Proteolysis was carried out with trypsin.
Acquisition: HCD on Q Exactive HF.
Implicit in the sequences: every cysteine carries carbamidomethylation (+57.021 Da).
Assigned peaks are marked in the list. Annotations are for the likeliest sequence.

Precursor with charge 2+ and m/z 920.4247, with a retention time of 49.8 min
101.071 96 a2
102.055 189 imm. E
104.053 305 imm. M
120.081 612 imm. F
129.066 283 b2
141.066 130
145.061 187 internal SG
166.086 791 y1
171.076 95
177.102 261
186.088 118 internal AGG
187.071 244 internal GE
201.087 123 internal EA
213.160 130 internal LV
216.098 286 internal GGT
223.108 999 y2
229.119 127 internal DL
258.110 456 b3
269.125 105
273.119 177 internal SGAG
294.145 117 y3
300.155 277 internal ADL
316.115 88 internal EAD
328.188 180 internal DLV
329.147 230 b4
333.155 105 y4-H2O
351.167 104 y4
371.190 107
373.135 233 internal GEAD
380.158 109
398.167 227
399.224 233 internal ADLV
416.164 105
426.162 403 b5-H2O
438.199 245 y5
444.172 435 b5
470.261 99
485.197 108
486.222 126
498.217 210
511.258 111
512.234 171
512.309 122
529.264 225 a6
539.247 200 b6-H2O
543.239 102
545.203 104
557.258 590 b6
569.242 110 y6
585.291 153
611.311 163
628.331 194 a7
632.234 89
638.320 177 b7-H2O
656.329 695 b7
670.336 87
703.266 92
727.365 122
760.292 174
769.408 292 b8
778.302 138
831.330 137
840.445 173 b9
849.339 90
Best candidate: AGEADLVIAGGTESMSGAGF
Confidence in the match: high, 99%
Chemical formula: C77H122N20O30S; Mass error: -0.4 ppm; Explained intensity: 75%; Backbone bonds with an ion: 14 of 19; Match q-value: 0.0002; Measured neutral mass: 1838.835 Da